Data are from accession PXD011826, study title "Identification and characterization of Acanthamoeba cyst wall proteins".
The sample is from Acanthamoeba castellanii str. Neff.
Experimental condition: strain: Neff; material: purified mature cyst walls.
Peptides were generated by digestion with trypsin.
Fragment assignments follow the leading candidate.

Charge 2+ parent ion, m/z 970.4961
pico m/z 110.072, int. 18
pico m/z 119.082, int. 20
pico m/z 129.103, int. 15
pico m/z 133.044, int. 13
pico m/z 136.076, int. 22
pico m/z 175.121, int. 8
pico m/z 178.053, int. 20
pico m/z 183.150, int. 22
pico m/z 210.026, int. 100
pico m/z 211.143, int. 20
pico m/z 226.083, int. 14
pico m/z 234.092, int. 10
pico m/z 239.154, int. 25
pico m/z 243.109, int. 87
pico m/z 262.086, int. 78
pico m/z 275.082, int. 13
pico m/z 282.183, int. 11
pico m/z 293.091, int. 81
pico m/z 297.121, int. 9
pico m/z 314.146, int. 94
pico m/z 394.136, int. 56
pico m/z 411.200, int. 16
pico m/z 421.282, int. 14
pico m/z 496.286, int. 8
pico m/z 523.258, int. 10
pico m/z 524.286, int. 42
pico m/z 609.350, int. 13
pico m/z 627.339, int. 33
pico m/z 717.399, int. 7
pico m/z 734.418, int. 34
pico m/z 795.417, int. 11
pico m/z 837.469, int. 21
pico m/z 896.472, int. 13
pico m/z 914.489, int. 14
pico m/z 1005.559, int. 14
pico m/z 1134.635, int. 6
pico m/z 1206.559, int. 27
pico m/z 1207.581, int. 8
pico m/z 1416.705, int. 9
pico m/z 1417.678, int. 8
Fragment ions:
y2+	293.091
y3+	394.136
y11+	1206.559
y13+	1416.705
b2+	243.109
b3+	314.146
b4+	411.200
b5+	524.286
b7+	734.418
y2-H2O+	275.082
b2-NH3+	226.083
b3-NH3+	297.121
b7-NH3+	717.399
a5+	496.286
internal PI-CO	183.150
internal PI	211.143
internal TC(+57.02)-CO	234.092
internal TC(+57.02)	262.086
internal API	282.183
internal PIPL	421.282
internal PTVTLD	627.339
imm. C(cam)	133.044
Best hit: NQAPIPLPTVTLDSVTC(+57.02)N
Confidence: high, 90%
Mods: carbamidomethylation on C17
Monoisotopic mass: 1938.9721 Da
Matched intensity: 67%
Bond coverage: 7 of 17
Source protein: Carbohydrate binding domain CBM49 domain containing protein (ACA1_252830, L8HAP9)